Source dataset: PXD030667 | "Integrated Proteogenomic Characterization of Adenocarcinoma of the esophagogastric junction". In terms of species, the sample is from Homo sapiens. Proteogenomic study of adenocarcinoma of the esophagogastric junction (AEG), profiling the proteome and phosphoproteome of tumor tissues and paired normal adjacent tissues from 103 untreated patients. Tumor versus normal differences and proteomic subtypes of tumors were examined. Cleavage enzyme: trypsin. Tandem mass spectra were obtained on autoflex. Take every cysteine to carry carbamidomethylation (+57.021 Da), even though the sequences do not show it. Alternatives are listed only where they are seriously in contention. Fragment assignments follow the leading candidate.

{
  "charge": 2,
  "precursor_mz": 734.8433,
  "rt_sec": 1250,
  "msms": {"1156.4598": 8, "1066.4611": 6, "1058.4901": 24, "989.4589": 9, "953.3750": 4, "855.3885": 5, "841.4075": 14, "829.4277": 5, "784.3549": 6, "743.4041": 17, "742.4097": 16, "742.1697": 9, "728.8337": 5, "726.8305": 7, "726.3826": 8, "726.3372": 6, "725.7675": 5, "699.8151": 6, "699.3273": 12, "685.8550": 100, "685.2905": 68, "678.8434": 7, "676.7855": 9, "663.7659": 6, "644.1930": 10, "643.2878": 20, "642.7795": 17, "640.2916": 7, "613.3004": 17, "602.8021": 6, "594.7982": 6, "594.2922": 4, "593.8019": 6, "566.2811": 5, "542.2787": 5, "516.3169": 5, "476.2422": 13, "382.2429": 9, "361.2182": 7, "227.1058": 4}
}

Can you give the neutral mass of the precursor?
The value is 1467.672 Da, the product of (m/z − 1.00728) and 2.

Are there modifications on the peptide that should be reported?
Yes, record phosphorylation on S4.

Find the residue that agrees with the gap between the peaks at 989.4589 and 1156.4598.
Between the peaks lies a gap of 167.0009, matching serine (S) with phosphorylation, for which the residue mass is 166.9984.

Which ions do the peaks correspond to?
- 516.3169: y4
- 742.4097: y6 +PE
- 829.4277: y7 +S
- 989.4589: y8 +C
- 1156.4598: y9 +S[+79.9663]
- 642.7795: y10²⁺ +K
- 699.3273: y11²⁺ +L
- 953.3750: b8
- 1066.4611: b9 +L
- 1058.4901: y9-H3PO4
- 593.8019: y10-H3PO4²⁺
- 382.2429: b4-H3PO4
- 542.2787: b5-H3PO4
- 855.3885: b8-H3PO4
- 685.8550: precursor-H3PO4²⁺
- 726.3372: precursor-NH3²⁺

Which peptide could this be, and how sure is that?
ALKS[+79.9663]CSPELQQK
Estimated confidence: highly likely
Also possible: ALKSCS[+79.9663]PELQQK [less likely]
The doubt is over which residue is modified.

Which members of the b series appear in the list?
b8 and b9.